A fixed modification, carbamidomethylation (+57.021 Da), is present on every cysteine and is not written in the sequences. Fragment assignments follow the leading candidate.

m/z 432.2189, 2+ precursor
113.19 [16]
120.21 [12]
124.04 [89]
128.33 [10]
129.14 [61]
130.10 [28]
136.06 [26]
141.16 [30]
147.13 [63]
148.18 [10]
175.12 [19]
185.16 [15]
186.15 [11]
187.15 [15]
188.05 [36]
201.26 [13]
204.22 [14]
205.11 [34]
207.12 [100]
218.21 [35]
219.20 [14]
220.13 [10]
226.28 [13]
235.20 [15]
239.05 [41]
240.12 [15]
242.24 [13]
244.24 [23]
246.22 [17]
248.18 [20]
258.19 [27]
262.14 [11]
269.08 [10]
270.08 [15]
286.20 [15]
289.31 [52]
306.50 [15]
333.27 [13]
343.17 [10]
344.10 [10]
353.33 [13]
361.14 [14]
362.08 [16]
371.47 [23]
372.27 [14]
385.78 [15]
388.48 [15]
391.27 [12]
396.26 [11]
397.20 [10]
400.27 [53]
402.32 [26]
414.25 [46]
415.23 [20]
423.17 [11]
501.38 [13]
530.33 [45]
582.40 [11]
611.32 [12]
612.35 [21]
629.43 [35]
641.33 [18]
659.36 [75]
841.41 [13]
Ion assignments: 147.13 is y1 | 218.21 is y2 | 289.31 is y3 | 402.32 is y4 | 530.33 is y6 | 659.36 is y7 | 205.11 is b2 | 391.27 is b4 | 129.14 is y1-H2O | 187.15 is b2-H2O | 423.17 is precursor-H2O++
Possible identities:
#1 GM(+15.99)EGAIAAK (0.99)
Modified residues: oxidation on M2; Share of listed intensity explained: 28%; Backbone bonds with an ion: 7 of 8; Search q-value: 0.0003; Neutral mass: 862.423 Da

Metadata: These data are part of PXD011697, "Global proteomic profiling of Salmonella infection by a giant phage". Sample origin: Salmonella phage SPN3US. Recorded for this sample: material: cells; medium: M9CA medium with glucose. The digesting enzyme was trypsin. These spectra were measured on Orbitrap Fusion Lumos. Fragment tolerance: 0.5 m/z.